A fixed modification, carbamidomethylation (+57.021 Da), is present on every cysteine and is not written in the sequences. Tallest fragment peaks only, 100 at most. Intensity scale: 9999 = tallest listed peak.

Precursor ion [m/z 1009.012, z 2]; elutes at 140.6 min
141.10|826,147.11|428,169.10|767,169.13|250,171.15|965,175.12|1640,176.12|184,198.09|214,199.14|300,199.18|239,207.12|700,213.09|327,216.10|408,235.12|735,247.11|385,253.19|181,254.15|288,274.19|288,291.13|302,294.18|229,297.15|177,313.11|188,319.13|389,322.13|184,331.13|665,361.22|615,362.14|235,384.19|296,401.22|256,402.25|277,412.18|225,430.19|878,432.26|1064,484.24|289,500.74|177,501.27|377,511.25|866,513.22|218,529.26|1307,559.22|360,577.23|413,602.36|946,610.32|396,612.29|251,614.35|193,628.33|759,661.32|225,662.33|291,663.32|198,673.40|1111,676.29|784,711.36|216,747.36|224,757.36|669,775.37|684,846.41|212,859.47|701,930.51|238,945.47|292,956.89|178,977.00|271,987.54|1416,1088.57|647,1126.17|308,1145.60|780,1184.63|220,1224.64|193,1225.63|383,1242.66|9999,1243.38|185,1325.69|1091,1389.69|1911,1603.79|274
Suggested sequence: VVGGTDVM[Oxidation]PGTGAWAGIASVR (firm)
PTMs: oxidation on M8; Calculated mass: 2016.0099 Da; Explained intensity: 71%; Backbone bonds with an ion: 16 of 20; Protein match: Acrosin (LOC100221796, A0A674H1U1); Residues: 38-58
Fragment matches: 171.15 [a2], 175.12 [y1], 176.12 [y1 isotope], 198.09 [internal-GGT-H2O], 199.14 [b2], 216.10 [internal-GGT], 247.11 [internal-VM[Oxidation]], 274.19 [y2], 331.13 [internal-GGTD], 361.22 [y3], 362.14 [internal-DVM[Oxidation]], 384.19 [internal-PGTGA], 432.26 [y4], 501.27 [a6], 511.25 [b6-H2O], 529.26 [b6], 602.36 [y6], 610.32 [b7-H2O], 628.33 [b7], 673.40 [y7], 711.36 [b8-CH4SO], 757.36 [b8-H2O], 775.37 [b8], 859.47 [y8], 930.51 [y9], 987.54 [y10], 1088.57 [y11], 1145.60 [y12], 1224.64 [y13-H2O], 1225.63 [y13-NH3], 1242.66 [y13], 1325.69 [y14-CH4SO], 1389.69 [y14], 1603.79 [y16]

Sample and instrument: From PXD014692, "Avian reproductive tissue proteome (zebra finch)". The sample was taken from Taeniopygia guttata. Conditions of this sample: run type: fraction series; extract: RIPA buffer protein extract, SDS-PAGE in-gel tryptic digest. The proteins were cleaved with trypsin. MS/MS on Q Exactive, fragmentation by HCD.